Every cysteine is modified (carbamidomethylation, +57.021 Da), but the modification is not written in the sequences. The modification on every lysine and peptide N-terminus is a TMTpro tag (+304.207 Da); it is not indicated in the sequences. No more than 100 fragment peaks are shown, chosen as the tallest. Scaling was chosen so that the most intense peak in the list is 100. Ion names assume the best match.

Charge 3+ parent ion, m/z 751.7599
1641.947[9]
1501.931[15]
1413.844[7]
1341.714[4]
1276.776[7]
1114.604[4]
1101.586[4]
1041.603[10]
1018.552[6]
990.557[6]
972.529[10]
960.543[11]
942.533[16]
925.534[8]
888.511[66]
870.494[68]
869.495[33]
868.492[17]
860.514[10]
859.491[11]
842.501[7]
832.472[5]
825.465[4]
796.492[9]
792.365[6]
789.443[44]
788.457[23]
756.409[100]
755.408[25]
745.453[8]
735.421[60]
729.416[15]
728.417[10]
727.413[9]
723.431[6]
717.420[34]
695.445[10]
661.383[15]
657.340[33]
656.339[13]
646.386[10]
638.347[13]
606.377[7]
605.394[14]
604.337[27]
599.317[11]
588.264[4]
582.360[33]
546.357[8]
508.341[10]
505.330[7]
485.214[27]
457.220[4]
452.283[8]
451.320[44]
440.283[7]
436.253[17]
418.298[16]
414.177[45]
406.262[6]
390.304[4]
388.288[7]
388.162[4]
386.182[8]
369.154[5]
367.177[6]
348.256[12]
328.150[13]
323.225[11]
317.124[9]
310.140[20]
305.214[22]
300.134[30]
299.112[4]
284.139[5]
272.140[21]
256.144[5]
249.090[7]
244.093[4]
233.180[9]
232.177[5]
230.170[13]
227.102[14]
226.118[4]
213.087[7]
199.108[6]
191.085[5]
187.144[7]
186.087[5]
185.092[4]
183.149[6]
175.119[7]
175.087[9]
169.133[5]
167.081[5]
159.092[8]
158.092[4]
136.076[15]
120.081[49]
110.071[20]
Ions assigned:
y1 451.320
y2 582.360
y3 695.445
y4 796.492
y5 925.534
b1 418.298
b2 546.357
b3 661.383
b4 789.443
b5 888.511
b7 1114.604
b5-H2O 870.494
a1 390.304
a5 860.514
internal PET-H2O 310.140
internal PET 328.150
whole tag 305.214
Assignment: LQDQVPETIETLMK
Confidence in the match: secure
Modifications: only the fixed ones
Calculated monoisotopic mass: 2252.2583 Da
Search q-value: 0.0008
Protein match: Phospholipid-transporting ATPase (Atp8a1, A6JDA0)
Position in protein: 648-661
Species: Rattus norvegicus
Measured neutral mass: 2252.258 Da

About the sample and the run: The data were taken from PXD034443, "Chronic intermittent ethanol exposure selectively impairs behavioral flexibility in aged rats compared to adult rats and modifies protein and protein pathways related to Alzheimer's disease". Sample origin: Rattus norvegicus. Sample details: material: hippocampus; time: aged (70 weeks old at start); tmt mix: ethanol gavage and water gavage rats; fraction: 24. The proteins were cleaved with trypsin. Recorded on Q Exactive HF.